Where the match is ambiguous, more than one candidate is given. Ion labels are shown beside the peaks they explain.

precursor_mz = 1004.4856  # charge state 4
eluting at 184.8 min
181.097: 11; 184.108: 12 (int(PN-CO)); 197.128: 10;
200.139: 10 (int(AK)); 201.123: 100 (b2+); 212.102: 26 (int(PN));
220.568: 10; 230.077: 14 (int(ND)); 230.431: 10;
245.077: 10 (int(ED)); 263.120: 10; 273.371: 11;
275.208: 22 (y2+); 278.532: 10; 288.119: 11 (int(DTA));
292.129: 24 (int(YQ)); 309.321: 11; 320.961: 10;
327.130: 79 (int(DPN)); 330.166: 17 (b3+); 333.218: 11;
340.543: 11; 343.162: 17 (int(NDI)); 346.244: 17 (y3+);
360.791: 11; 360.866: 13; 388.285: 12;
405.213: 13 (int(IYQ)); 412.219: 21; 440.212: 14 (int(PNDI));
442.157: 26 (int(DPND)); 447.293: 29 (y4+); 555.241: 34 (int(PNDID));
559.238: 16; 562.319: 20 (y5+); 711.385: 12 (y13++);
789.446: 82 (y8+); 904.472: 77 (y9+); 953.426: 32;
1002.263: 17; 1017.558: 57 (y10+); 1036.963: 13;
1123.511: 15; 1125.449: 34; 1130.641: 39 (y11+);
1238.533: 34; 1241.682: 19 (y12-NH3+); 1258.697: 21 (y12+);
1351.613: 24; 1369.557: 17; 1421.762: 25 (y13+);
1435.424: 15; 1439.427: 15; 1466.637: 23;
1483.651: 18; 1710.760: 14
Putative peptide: SLEDPNDIDIIEFREEFGDDMIYQLLDGGLDTAKK (prob. 90%)
PTMs: none; Molecular formula: C176H272N42O63S; Calculated mass: 4013.9092 Da; Bond coverage: 12 of 34; From protein: Transcription termination/antitermination protein NusA (nusA, Q8KFT2)

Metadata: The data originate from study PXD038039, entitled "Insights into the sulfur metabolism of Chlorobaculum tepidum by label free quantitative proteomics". Taxonomy: Chlorobaculum tepidum TLS. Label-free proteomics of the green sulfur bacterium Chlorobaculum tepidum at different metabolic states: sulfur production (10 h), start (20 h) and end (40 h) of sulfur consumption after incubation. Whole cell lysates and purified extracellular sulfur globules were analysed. Experimental condition: material: whole cell lysate; time: 20 hours post incubation. Proteolysis was carried out with trypsin. Fragmentation was carried out by HCD.